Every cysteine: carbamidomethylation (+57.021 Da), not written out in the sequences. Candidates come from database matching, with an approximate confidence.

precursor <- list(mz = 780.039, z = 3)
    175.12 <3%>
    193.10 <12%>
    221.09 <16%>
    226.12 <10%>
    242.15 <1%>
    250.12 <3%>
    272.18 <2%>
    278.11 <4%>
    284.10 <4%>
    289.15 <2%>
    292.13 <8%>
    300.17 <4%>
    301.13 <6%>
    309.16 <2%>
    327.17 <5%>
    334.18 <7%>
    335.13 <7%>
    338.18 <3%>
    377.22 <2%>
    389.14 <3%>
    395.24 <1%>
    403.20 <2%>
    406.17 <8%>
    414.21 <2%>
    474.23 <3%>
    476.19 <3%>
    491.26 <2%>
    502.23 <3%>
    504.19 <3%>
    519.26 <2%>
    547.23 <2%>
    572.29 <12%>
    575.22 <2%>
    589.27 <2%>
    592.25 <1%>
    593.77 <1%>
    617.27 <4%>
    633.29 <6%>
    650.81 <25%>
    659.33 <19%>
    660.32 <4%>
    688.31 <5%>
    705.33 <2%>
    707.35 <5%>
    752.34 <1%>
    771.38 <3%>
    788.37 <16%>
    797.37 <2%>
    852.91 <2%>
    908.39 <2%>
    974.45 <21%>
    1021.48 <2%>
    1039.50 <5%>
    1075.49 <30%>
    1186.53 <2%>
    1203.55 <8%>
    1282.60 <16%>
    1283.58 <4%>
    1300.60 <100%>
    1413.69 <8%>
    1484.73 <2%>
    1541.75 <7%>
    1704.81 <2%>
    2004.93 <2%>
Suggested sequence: GYIWNYGALPQTWESPHYR
Chance of being right: 99%
Formula: C111H148N28O29
Theoretical neutral mass: 2337.0967 Da
Matched intensity: 87%
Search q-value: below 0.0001
From protein: inorganic diphosphatase (SMACR_08112, A0A8S8ZD25)
Location: 141-159
Order not fixed by the main ion series: G1-Y2, W4-N5, P16-H17
Matched peaks: 1300.60 y10; 1075.49 y8; 650.81 y10(2+); 974.45 y7; 659.33 y5; 788.37 y6; 1282.60 y10-H2O; 221.09 b2; 572.29 y4; 193.10 a2; 226.12 internal PQ; 1413.69 y11; 292.13 internal YGA; 406.17 internal NYGA; 1203.55 y9; 334.18 b3; 1541.75 y13; 335.13 internal NYG; 301.13 internal WN; 707.35 y11(2+); 327.17 internal PQT; 300.17 internal IW; 278.11 internal NY; 1283.58 y10-NH3; 617.27 b5-NH3; 338.18 y2; 175.12 y1; 250.12 internal NY-CO; 771.38 y13(2+); 272.18 internal IW-CO; 1484.73 y12; 1021.48 b9-NH3; 2004.93 y16; 1186.53 y9-NH3; 414.21 internal IWN; 797.37 b6; 852.91 y14(2+); 309.16 internal PQT-H2O; 908.39 b8-NH3; 1704.81 y14; 593.77 y9-NH3(2+); 242.15 internal GAL

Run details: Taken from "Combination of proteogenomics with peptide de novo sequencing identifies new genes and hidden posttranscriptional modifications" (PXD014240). Organism of origin: Sordaria macrospora. Conditions of this sample: strain: R19027 (wild type); genotype: wild type; genome: PRJNA391581; material: mycelium; time: 7 days; medium: BMM liquid medium; method: trypsin digestion, pH 8. Protein cleavage by trypsin.